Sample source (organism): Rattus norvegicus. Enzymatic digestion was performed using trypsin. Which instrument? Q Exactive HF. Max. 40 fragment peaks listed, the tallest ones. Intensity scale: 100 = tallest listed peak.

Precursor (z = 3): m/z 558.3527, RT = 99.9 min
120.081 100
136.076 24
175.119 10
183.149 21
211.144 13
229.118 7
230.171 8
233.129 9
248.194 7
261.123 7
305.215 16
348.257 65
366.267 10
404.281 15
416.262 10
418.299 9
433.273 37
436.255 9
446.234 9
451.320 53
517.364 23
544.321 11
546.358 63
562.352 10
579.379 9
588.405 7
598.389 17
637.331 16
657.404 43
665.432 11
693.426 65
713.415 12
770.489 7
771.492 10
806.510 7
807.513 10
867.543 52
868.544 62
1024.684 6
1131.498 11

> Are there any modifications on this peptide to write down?
Yes. What should be reported: a TMTpro tag on the N-terminus.

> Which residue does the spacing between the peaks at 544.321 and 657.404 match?
Gap: 113.083 | Match: leucine or isoleucine (L/I) | Residue mass: 113.084

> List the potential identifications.
[TMTpro]-QIFIPILQGLAR, probability 99%

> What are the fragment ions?
120.081 (Imm-F) | 175.119 (y1) | 183.149 (int(IP-CO)) | 211.144 (int(IP)) | 305.215 (cleaved tag) | 416.262 (y4) | 433.273 (b1) | 544.321 (y5) | 546.358 (b2) | 657.404 (y6) | 665.432 (a3) | 693.426 (b3) | 770.489 (y7) | 806.510 (b4) | 867.543 (y8)

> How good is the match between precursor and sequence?
m/z calculated: 558.3526. Resulting error: +0.1 ppm.

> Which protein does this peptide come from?
Ubiquitin conjugation factor E4 (Ube4b, A0A8I6GAW9), residues 604 to 615 (other genes whose proteins hold it: 1).

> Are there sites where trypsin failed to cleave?
None.

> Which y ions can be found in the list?
y1, y4, y5, y6, y7 and y8.